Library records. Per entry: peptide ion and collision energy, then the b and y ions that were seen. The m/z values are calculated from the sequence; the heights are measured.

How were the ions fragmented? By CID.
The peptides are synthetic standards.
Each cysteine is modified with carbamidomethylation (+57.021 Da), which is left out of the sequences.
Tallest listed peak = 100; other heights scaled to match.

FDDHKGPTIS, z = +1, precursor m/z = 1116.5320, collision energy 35
474.2558 | 1 y5; 515.1885 | 9 b4; 602.3508 | 14 y6; 643.2834 | 38 b5; 700.3049 | 12 b6;
739.4097 | 33 y7; 854.4366 | 25 y8; 898.4053 | 5 b8; 1011.4894 | 100 b9

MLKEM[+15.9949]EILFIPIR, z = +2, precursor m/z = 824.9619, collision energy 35
288.2030 | 3 y2; 373.2268 | 3 b3; 385.2558 | 100 y3; 389.6773 | 2 b6(2+); 498.3398 | 60 y4;
502.2694 | 20 b4; 574.3308 | 1 y9(2+); 576.2956 | 4 b9(2+); 638.8521 | 2 y10(2+); 645.4083 | 62 y5;
649.3048 | 10 b5; 681.3640 | 7 b11(2+); 702.8996 | 99 y11(2+); 758.4923 | 61 y6; 759.4417 | 45 y12(2+);
778.3474 | 20 b6; 871.5764 | 25 y7; 891.4315 | 26 b7; 1000.6190 | 20 y8; 1004.5155 | 30 b8;
1147.6544 | 26 y9; 1151.5839 | 33 b9; 1264.6680 | 98 b10; 1276.6970 | 39 y10; 1404.7920 | 6 y11;
1474.8048 | 9 b12

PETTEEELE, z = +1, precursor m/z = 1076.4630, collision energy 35
328.1503 | 2 b3; 429.1980 | 2 b4; 558.2406 | 13 b5; 648.2723 | 2 y5; 687.2832 | 21 b6;
749.3199 | 3 y6; 816.3257 | 53 b7; 850.3676 | 5 y7; 929.4099 | 100 b8

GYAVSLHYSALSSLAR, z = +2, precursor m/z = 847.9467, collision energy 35
292.1292 | 7 b3; 359.2401 | 1 y3; 391.1976 | 3 b4; 402.7323 | 5 y8(2+); 446.2722 | 5 y4;
478.2296 | 4 b5; 533.3042 | 12 y5; 552.7935 | 13 y10(2+); 591.3137 | 5 b6; 609.3355 | 6 y11(2+);
625.3142 | 2 b12(2+); 646.3882 | 12 y6; 652.8515 | 18 y12(2+); 668.8303 | 2 b13(2+); 702.3857 | 20 y13(2+);
717.4254 | 13 y7; 728.3726 | 25 b7; 737.9042 | 15 y14(2+); 804.4574 | 60 y8; 819.4359 | 8 y15(2+);
891.4359 | 24 b8; 967.5208 | 75 y9; 978.4680 | 8 b9; 1049.5051 | 7 b10; 1104.5796 | 100 y10;
1162.5891 | 10 b11; 1217.6637 | 20 y11; 1249.6212 | 4 b12; 1304.6957 | 37 y12; 1336.6532 | 1 b13;
1403.7642 | 4 y13; 1449.7373 | 2 b14; 1520.7744 | 5 b15

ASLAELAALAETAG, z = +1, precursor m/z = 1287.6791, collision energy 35
727.3985 | 10 b8; 840.4825 | 28 b9; 911.5197 | 45 b10; 1040.5623 | 48 b11; 1141.6100 | 59 b12;
1212.6471 | 100 b13

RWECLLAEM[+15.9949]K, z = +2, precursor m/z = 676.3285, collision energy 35
294.1482 | 23 y2; 343.1877 | 2 b2; 373.1761 | 2 b5(2+); 423.1908 | 4 y3; 465.2367 | 5 b7(2+);
472.2303 | 11 b3; 494.2279 | 15 y4; 529.7581 | 3 b8(2+); 603.2758 | 1 b9(2+); 607.3120 | 6 y5;
632.2609 | 6 b4; 720.3961 | 2 y6; 745.3450 | 18 b5; 858.4291 | 55 b6; 880.4267 | 8 y7;
929.4662 | 45 b7; 1009.4693 | 1 y8; 1058.5088 | 100 b8; 1195.5486 | 4 y9; 1205.5442 | 14 b9

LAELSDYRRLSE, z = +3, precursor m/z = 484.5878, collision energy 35
148.0604 | 2 y1; 185.1284 | 11 b2; 314.1711 | 3 b3; 412.2247 | 31 y6(2+); 427.2551 | 3 b4;
469.7382 | 3 y7(2+); 513.2542 | 8 y8(2+); 514.2871 | 3 b5; 569.7962 | 21 y9(2+); 629.3141 | 6 b6;
634.3175 | 100 y10(2+); 669.8361 | 25 y11(2+)

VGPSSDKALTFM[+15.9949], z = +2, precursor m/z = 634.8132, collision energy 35
313.1216 | 13 y2; 341.1819 | 1 b4; 414.1693 | 13 y3; 464.7259 | 1 y8(2+); 478.7560 | 1 b10(2+);
527.2534 | 4 y4; 543.2409 | 7 b6; 552.2902 | 4 b11(2+); 556.7682 | 100 y10(2+); 585.2790 | 20 y11(2+);
598.2905 | 6 y5; 671.3359 | 3 b7; 726.3855 | 4 y6; 742.3730 | 4 b8; 841.4124 | 6 y7;
855.4570 | 28 b9; 928.4445 | 7 y8; 956.5048 | 20 b10; 1015.4765 | 2 y9; 1103.5731 | 15 b11;
1112.5293 | 1 y10

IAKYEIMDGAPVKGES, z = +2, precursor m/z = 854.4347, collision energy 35
313.2234 | 2 b3; 420.2089 | 18 y4; 476.2867 | 9 b4; 511.2548 | 11 b9(2+); 519.2773 | 2 y5;
605.3293 | 11 b5; 616.3301 | 54 y6; 644.8339 | 1 b12(2+); 687.3672 | 7 y7; 708.8814 | 4 b13(2+);
718.4134 | 19 b6; 737.3922 | 11 b14(2+); 744.3887 | 49 y8; 762.3741 | 21 y14(2+); 797.8927 | 5 y15(2+);
801.9135 | 100 b15(2+); 859.4156 | 1 y9; 964.4808 | 39 b8; 990.4561 | 26 y10; 1021.5023 | 4 b9;
1092.5394 | 50 b10; 1103.5402 | 19 y11; 1232.5828 | 15 y12; 1288.6606 | 20 b12; 1395.6461 | 18 y13;
1416.7555 | 2 b13

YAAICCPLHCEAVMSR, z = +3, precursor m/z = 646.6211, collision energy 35
235.1077 | 10 b2; 306.1448 | 10 b3; 393.1915 | 1 y3; 419.2289 | 4 b4; 492.2599 | 1 y4;
495.2182 | 2 y8(2+); 551.7603 | 1 y9(2+); 563.2970 | 2 y5; 579.2595 | 3 b5; 600.2866 | 9 y10(2+);
680.3019 | 17 y11(2+); 688.2832 | 1 b11(2+); 739.2902 | 2 b6; 760.3173 | 87 y12(2+); 816.8593 | 41 y13(2+);
852.3702 | 100 y7; 887.8964 | 11 y15(2+)

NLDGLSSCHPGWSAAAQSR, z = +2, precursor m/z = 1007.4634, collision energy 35
390.2096 | 2 y3; 400.1827 | 1 b4; 461.2467 | 3 y4; 513.2667 | 2 b5; 532.2838 | 3 y5;
584.2863 | 2 y11(2+); 603.3209 | 4 y6; 664.3016 | 2 y12(2+); 690.3529 | 15 y7; 707.8177 | 2 y13(2+);
751.3337 | 8 y14(2+); 807.8757 | 2 y15(2+); 836.3865 | 64 y16(2+); 847.3615 | 2 b8; 876.4323 | 9 y8;
893.8999 | 11 y17(2+); 920.4076 | 4 b18(2+); 933.4537 | 6 y9; 950.4420 | 4 y18(2+); 984.4203 | 31 b9;
1030.5065 | 100 y10; 1081.4731 | 2 b10; 1138.4946 | 3 b11; 1167.5654 | 16 y11; 1324.5739 | 7 b12;
1327.5961 | 6 y12; 1411.6060 | 2 b13; 1414.6281 | 8 y13; 1482.6431 | 2 b14; 1501.6600 | 8 y14;
1553.6802 | 4 b15; 1624.7173 | 2 b16; 1752.7759 | 1 b17; 1839.8079 | 1 b18